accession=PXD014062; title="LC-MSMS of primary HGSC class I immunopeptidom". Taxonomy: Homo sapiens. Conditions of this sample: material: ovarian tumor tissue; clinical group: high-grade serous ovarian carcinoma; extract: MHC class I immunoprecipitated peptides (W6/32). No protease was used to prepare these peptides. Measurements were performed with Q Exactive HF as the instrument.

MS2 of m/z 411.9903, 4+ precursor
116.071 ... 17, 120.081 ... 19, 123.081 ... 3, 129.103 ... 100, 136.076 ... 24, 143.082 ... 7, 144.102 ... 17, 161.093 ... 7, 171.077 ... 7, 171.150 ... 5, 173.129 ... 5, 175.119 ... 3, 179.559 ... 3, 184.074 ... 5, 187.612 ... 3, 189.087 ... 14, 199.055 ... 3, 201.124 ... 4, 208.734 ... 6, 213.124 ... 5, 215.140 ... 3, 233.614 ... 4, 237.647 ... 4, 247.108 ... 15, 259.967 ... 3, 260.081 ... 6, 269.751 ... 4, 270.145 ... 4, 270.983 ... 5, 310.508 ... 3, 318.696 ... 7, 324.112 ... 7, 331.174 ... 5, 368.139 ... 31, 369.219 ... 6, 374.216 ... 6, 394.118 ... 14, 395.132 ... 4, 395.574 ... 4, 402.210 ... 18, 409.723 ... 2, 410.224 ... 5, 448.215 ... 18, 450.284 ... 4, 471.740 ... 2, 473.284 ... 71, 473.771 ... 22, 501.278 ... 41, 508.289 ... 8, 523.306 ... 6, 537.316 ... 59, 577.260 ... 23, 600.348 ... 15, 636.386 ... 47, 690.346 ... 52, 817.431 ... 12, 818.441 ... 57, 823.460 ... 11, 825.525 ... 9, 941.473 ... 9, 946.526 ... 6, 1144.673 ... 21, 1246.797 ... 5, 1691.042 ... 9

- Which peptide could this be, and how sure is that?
  SSRAVVVKKIETRDG
Confidence in the match: 99%
Not ruled out: none close

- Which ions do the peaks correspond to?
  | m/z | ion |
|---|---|
| 331.174 | b3+ |
| 374.216 | a4+ |
| 402.210 | b4+ |
| 409.723 | y7++ |
| 448.215 | y4+ |
| 473.284 | a5+ |
| 473.771 | y8++ |
| 501.278 | b5+ |
| 523.306 | y9++ |
| 577.260 | y5+ |
| 600.348 | b6+ |
| 690.346 | y6+ |
| 818.441 | y7+ |
| 946.526 | y8+ |
| 1144.673 | y10+ |

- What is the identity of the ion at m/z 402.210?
  Ion: b4+. m/z: 402.210. Corresponds to the first 4 residues (SSRA), charge 1+.

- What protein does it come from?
  Keratin, type II cytoskeletal 8 (KRT8, P05787), residues 457 to 471.

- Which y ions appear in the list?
  y4, y5, y6, y7, y8, y9 and y10.